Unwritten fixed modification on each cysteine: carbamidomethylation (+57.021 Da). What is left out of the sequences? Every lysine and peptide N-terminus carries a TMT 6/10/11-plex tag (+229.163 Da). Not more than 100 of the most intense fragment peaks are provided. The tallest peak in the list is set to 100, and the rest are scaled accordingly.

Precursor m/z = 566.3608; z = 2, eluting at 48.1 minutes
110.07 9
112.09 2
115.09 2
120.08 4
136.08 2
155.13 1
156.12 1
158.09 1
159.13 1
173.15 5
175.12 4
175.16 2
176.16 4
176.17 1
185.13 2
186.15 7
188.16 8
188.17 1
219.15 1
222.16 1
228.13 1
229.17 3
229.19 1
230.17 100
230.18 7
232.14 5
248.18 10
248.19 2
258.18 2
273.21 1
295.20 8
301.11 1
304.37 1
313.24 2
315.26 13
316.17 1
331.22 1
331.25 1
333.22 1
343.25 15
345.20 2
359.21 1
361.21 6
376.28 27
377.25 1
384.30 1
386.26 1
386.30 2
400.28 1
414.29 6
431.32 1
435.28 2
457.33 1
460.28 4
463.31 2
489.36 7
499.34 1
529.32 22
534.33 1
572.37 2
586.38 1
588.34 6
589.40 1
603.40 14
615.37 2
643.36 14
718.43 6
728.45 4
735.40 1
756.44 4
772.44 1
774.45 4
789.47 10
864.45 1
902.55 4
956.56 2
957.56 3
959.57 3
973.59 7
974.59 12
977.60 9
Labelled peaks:
228.13 internal GGL
230.17 cleaved tag
376.28 y1
489.36 y2
529.32 b3
586.38 y4-NH3
603.40 y4
615.37 a5
643.36 b5
728.45 a6
756.44 b6
Proposed peptide: VEAGGLK
Reliability: leaning, 65%
Precursor neutral mass: 1130.707 Da

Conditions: The biological source of the sample is Homo sapiens. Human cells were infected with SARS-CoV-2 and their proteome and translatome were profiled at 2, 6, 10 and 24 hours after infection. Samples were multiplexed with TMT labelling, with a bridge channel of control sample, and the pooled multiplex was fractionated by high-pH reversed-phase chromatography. The sample: run type: fraction series; material: cells; fraction: 5. Proteins were cut into peptides with trypsin. Fragmentation: HCD; instrument: Q Exactive HF.